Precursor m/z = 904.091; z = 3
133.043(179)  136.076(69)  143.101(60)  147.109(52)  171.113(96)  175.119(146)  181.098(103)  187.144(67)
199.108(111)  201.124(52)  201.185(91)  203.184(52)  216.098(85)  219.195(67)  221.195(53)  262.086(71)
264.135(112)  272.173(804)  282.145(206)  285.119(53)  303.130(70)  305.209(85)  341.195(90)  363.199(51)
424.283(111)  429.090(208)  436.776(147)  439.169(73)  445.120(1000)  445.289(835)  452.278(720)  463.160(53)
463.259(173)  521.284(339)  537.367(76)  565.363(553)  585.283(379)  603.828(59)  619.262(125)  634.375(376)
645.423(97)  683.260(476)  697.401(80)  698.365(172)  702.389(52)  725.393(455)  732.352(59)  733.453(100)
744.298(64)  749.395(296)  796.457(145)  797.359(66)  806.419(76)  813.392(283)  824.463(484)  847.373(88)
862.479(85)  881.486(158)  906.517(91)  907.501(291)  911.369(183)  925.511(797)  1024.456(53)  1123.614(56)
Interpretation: (itraq8)-FIC(cam)VTPTTC(cam)SNTIDLPM(ox)S(ph)PR [favoured, 80%]; or (itraq8)-FIC(cam)VTPTTC(cam)SNTIDLP(ox)MS(ph)PR [outside chance, 15%]
Localization is not certain.
From protein: Signal transducer and activator of transcription 3 (Stat3, P52631)
Explained peaks (top candidate): C(cam) immonium = 133.043; internal TP-CO = 171.113; y1 = 175.119; internal TP-H2O = 181.098; internal TP = 199.108; internal VT = 201.124; internal NT = 216.098; internal TC(cam) = 262.086; y2 = 272.173; internal SNT-H2O = 285.119; internal SNT = 303.130; whole tag = 305.209; y3-H3PO4 = 341.195; a1 = 424.283; y3 = 439.169; b1 = 452.278; internal TC(cam)SN = 463.160; a2 = 537.367; b2 = 565.363; y5-H3PO4 = 585.283; y5-CH4SO = 619.262; y5 = 683.260; a3 = 697.401; y6-H3PO4 = 698.365; b3 = 725.393; y6-CH4SO = 732.352; y7-H3PO4 = 813.392; b4 = 824.463; y7-CH4SO = 847.373; b5-H2O = 907.501; y7 = 911.369; b5 = 925.511; y8 = 1024.456; b7 = 1123.614

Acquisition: Sample source (organism): Rattus rattus. Recorded for this sample: material: INS-1E insulinoma cells; strain: INS-1E. Protein digestion was performed with trypsin. MS instrument: LTQ Orbitrap Velos | fragmentation: HCD.